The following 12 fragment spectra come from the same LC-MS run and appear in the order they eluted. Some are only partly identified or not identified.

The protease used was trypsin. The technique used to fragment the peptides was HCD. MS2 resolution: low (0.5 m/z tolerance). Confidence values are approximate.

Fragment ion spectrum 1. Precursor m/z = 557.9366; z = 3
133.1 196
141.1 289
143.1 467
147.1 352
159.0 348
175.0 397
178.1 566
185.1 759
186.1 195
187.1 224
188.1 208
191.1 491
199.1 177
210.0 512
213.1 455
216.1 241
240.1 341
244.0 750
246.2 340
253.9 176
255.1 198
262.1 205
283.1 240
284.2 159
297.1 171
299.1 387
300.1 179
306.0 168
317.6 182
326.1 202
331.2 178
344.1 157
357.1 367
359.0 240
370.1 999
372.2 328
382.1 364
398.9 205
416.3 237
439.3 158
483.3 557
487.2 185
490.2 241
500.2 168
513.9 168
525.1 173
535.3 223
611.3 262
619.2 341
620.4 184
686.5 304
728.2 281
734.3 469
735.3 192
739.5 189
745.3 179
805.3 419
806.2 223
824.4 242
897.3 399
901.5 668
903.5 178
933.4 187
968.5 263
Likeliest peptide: [+57.0215]-IQALQQQADEAEDR - likely
Peak labels: 175.0: y1, 490.2: y4, 619.2: y5, 734.3: y6, 805.3: y7, 933.4: y8, 299.1: b2, 370.1: b3, 483.3: b4, 611.3: b5, 739.5: b6, 143.1: a1, 620.4: y5 iso1, 735.3: y6 iso1, 806.2: y7 iso1

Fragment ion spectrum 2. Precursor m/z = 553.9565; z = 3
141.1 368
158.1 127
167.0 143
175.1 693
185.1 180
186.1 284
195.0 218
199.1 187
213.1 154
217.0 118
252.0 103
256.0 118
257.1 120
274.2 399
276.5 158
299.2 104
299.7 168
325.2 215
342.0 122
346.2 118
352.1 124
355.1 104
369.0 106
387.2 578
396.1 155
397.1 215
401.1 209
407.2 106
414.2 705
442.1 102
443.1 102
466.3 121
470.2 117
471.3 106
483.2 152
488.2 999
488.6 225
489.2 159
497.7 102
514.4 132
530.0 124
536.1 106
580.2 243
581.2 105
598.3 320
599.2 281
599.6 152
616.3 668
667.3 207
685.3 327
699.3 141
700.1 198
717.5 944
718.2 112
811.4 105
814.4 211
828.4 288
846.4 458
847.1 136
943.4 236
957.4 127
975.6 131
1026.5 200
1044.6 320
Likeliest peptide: [+57.0215]-KLDPSSEETQTLVR - likely
Peak labels: 175.1: y1, 274.2: y2, 387.2: y3, 616.3: y5, 717.5: y6, 846.4: y7, 975.6: y8, 186.1: b1, 299.2: b2, 414.2: b3, 598.3: b5, 299.7: b5^2+, 685.3: b6, 814.4: b7, 943.4: b8, 1044.6: b9, 257.1: y2-NH3, 667.3: b6-H2O, 1026.5: b9-H2O, 158.1: a1 or y1-NH3, 488.2: y4 or y8^2+

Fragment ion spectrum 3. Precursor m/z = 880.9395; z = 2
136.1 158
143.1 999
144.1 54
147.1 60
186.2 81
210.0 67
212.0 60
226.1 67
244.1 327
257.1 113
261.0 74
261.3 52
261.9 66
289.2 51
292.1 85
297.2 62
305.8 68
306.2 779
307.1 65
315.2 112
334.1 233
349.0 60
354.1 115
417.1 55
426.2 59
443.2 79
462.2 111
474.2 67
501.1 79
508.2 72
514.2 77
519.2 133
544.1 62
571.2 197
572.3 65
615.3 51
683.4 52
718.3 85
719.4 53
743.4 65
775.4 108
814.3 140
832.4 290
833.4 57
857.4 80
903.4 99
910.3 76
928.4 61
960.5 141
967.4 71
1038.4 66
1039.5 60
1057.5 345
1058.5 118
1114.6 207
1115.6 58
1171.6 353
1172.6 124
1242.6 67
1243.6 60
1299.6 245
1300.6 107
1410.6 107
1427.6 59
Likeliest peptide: [+57.0215]-LYQGAGGPGAGGFGAQAPK - possible
Peak labels: 147.1: y1, 244.1: y2, 315.2: y3, 443.2: y4, 514.2: y5, 571.2: y6, 718.3: y7, 775.4: y8, 832.4: y9, 903.4: y10, 960.5: y11, 1057.5: y12, 1114.6: y13, 1171.6: y14, 1242.6: y15, 1299.6: y16, 1427.6: y17, 334.1: b2, 462.2: b3, 519.2: b4, 226.1: y2-H2O, 297.2: y3-H2O, 426.2: y4-NH3, 1410.6: y17-NH3, 501.1: b4-H2O, 143.1: a1, 306.2: a2, 136.1: immonium Y, 833.4: y9 iso1, 1058.5: y12 iso1, 1115.6: y13 iso1, 1243.6: y15 iso1

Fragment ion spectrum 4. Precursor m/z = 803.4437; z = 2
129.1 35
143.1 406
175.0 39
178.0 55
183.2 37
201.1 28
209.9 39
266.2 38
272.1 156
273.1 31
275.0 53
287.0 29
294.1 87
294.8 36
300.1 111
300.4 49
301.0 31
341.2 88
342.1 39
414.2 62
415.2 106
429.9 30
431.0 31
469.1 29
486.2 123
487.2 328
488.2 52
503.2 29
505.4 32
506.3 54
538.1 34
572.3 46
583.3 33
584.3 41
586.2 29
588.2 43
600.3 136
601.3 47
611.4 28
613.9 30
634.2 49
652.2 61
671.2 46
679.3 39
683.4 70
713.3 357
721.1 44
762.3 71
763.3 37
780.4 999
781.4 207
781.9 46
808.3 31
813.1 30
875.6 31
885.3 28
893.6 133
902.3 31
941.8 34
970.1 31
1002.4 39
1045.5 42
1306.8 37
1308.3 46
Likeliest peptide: [+57.0215]-IEDANLIPPVPDKK - unlikely / [+57.0215]-LEDANLIPPVPDKK - unlikely
Peak labels (best match): 487.2: y4, 586.2: y5, 683.4: y6, 780.4: y7, 893.6: y8, 1306.8: y12, 300.1: b2, 415.2: b3, 486.2: b4, 600.3: b5, 713.3: b6, 129.1: y1-H2O, 762.3: y7-H2O, 875.6: y8-H2O, 583.3: b5-NH3, 143.1: a1, 272.1: a2, 572.3: a5, 488.2: y4 iso1, 601.3: b5 iso1, 781.4: y7 iso1

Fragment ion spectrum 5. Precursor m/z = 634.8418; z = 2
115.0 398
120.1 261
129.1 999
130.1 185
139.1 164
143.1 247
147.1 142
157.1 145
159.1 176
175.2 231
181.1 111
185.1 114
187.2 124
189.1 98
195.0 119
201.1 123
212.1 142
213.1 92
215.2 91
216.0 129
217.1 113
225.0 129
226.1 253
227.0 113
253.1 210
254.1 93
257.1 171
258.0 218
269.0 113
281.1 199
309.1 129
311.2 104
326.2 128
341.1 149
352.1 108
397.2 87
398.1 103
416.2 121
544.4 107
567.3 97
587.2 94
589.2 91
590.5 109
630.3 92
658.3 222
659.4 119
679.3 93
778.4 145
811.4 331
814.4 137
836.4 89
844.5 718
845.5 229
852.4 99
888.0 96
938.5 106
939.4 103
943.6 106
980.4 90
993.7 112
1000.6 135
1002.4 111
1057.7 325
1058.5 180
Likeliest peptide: [+57.0215]-GPGGVWAAEVIR - likely
Peak labels: 175.2: y1, 587.2: y5, 658.3: y6, 844.5: y7, 943.6: y8, 1000.6: y9, 1057.7: y10, 115.0: b1, 212.1: b2, 269.0: b3, 326.2: b4, 157.1: y1-H2O, 397.2: a5, 159.1: immonium W, 659.4: y6 iso1, 845.5: y7 iso1, 1058.5: y10 iso1

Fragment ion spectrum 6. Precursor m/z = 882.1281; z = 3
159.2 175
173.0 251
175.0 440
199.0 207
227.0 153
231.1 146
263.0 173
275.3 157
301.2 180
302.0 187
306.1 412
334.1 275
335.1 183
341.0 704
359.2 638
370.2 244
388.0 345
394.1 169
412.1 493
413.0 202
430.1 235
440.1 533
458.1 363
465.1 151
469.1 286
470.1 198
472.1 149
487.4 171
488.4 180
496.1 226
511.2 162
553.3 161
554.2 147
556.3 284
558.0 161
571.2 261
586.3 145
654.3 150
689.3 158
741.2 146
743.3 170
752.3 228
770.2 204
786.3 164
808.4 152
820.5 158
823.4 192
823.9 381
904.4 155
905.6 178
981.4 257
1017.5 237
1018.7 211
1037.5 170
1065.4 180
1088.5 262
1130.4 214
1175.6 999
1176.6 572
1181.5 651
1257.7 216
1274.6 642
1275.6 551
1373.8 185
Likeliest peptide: ENDVIISIN[+0.9840]GQSVVSANDVSDVIKK - probable / ENDVIISINGQ[+0.9840]SVVSANDVSDVIKK - unlikely
Peak labels (best match): 275.3: y2, 388.0: y3, 487.4: y4, 689.3: y6, 1017.5: y9, 1088.5: y10, 1175.6: y11, 1274.6: y12, 1373.8: y13, 823.9: y16^2+, 654.3: y19^3+, 1037.5: y20^2+, 359.2: b3, 458.1: b4, 571.2: b5, 370.2: y3-H2O, 227.0: b2-NH3, 341.0: b3-H2O, 440.1: b4-H2O, 430.1: a4, 981.4: b9-H2O or y19^2+, 1176.6: y11 iso1, 1275.6: y12 iso1

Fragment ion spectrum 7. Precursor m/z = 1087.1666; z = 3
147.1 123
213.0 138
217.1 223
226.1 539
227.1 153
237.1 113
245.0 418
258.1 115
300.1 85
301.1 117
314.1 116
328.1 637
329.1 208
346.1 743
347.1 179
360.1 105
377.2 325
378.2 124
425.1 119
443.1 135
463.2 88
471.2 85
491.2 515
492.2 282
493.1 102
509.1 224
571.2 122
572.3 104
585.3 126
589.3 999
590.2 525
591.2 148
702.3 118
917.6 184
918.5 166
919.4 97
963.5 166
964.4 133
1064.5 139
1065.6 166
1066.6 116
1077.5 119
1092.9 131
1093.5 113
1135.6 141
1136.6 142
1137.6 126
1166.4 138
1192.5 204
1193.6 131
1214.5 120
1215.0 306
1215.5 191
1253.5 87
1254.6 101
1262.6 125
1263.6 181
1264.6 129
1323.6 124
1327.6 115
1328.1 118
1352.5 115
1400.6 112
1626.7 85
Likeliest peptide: DETYVPKPFDGESFTFHADIC[+57.0215]TLPDTEK - confident
Peak labels: 147.1: y1, 377.2: y3, 589.3: y5, 702.3: y6, 963.5: y8, 1262.6: y11, 1214.5: y21^2+, 245.0: b2, 346.1: b3, 509.1: b4, 1077.5: b9, 1192.5: b10, 1092.9: b19^2+, 258.1: y2-H2O, 360.1: y3-NH3, 571.2: y5-H2O, 328.1: b3-H2O, 491.2: b4-H2O, 217.1: a2, 1327.6: b23-NH3^2+ or b23-H2O^2+, 1193.6: b10 iso1

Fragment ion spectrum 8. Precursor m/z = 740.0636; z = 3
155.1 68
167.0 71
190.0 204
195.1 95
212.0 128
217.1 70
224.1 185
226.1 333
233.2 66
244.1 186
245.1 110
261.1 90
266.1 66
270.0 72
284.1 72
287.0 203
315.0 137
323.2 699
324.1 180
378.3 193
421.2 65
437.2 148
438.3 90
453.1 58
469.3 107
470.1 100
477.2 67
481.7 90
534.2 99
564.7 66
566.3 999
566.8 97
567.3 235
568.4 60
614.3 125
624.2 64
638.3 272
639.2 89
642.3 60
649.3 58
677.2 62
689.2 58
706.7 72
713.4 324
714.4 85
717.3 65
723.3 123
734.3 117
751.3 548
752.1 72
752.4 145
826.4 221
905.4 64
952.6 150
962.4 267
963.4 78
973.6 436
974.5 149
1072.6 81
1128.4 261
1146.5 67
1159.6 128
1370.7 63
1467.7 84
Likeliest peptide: [+57.0215]-C[+57.0215]PPPELPGGPSVFIFPPKPK - likely
Peak labels: 244.1: y2, 469.3: y4, 566.3: y5, 713.4: y6, 826.4: y7, 973.6: y8, 1072.6: y9, 1159.6: y10, 1370.7: y13, 1467.7: y14, 952.6: y18^2+, 315.0: b2, 638.3: b5, 751.3: b6, 905.4: b8, 453.1: b8^2+, 962.4: b9, 481.7: b9^2+, 1146.5: b11, 226.1: y2-H2O, 1128.4: b11-H2O, 614.3: b12-H2O^2+, 190.0: a1, 287.0: a2, 723.3: a6, 639.2: b5 iso1, 714.4: y6 iso1, 963.4: b9 iso1, 974.5: y8 iso1

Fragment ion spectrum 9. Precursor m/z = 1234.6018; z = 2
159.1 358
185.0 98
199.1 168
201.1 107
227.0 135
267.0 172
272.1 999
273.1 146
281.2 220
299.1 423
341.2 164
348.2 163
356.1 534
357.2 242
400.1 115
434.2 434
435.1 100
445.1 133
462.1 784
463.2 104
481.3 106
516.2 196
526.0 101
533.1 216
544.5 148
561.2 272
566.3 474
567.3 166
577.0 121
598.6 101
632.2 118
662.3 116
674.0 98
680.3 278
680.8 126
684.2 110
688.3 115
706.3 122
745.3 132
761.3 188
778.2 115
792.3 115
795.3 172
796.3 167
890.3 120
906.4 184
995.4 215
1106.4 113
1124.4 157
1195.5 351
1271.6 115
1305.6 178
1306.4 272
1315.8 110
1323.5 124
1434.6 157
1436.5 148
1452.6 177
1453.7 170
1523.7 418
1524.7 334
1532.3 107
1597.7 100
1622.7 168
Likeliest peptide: TGLIPSNYVAEQAESIDNPLHEA - confident
Peak labels: 356.1: y3, 566.3: y5, 680.3: y6, 795.3: y7, 995.4: y9, 1124.4: y10, 1195.5: y11, 1323.5: y12, 1452.6: y13, 1523.7: y14, 1622.7: y15, 159.1: b2, 272.1: b3, 201.1: y2-H2O, 778.2: y7-NH3, 890.3: y8-H2O, 1305.6: y12-H2O, 1434.6: y13-H2O, 662.3: y6-H2O or y12^2+, 567.3: y5 iso1, 1453.7: y13 iso1, 1524.7: y14 iso1

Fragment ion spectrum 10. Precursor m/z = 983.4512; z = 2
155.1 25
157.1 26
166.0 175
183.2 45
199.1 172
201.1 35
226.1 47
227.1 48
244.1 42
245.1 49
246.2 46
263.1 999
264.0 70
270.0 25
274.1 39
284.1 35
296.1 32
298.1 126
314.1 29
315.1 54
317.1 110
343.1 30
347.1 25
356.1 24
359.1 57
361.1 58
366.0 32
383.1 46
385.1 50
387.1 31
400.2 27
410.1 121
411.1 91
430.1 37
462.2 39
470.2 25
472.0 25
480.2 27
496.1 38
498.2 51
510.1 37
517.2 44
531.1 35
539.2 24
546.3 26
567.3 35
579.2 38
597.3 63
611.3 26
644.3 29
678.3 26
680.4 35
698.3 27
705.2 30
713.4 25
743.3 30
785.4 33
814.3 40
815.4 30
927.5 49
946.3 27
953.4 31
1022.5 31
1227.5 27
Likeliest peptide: GVC[+57.0215]ISPEAIVTADGADFPM[+15.9949] - confident
Peak labels: 166.0: y1, 263.1: y2, 410.1: y3, 157.1: b2, 317.1: b3, 430.1: b4, 517.2: b5, 743.3: b7, 814.3: b8, 927.5: b9, 245.1: y2-H2O

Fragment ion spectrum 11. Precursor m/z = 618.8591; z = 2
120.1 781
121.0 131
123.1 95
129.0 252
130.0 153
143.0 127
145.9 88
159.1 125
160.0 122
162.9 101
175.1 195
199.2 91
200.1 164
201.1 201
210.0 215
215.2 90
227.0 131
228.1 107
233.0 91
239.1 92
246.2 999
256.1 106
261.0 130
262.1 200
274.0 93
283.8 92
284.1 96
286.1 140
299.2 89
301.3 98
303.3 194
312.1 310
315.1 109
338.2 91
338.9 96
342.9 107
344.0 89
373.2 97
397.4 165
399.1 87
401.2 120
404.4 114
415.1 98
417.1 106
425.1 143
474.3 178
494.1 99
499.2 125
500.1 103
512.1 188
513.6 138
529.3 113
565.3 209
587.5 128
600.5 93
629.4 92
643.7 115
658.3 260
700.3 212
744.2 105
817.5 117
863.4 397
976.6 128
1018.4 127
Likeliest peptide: FLLYGLLGGQR - confident
Peak labels: 175.1: y1, 303.3: y2, 417.1: y4, 700.3: y7, 863.4: y8, 976.6: y9, 261.0: b2, 286.1: y2-NH3, 399.1: y4-H2O, 233.0: a2

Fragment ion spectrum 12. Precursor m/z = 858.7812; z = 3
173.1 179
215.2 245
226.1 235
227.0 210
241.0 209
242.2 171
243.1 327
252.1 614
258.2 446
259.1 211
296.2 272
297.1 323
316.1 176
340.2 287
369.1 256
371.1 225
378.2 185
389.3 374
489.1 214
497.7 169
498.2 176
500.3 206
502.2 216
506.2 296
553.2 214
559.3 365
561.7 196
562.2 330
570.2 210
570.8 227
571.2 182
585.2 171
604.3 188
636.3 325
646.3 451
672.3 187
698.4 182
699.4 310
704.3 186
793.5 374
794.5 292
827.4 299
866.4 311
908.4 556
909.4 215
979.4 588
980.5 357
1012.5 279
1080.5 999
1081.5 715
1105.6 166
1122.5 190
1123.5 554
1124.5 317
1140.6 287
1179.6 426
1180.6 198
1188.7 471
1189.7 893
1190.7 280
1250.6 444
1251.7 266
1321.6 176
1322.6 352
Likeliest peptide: QK[+57.0215]PELTEEQLAAVTADFSGLLEK - possible / [+57.0215]-QKPELTEEQLAAVTADFSGLLEK - unlikely
Peak labels (best match): 389.3: y3, 502.2: y4, 559.3: y5, 646.3: y6, 793.5: y7, 908.4: y8, 979.4: y9, 1080.5: y10, 1179.6: y11, 1250.6: y12, 1321.6: y13, 378.2: b6^2+, 1012.5: b8, 1140.6: b9, 570.8: b9^2+, 698.4: b12^2+, 258.2: y2-H2O, 371.1: y3-H2O, 296.2: b2-H2O, 297.1: b2-NH3, 636.3: b5-NH3, 866.4: b7-NH3, 1123.5: b9-NH3, 909.4: y8 iso1, 980.5: y9 iso1, 1081.5: y10 iso1, 1124.5: b9-NH3 iso1, 1180.6: y11 iso1, 1251.7: y12 iso1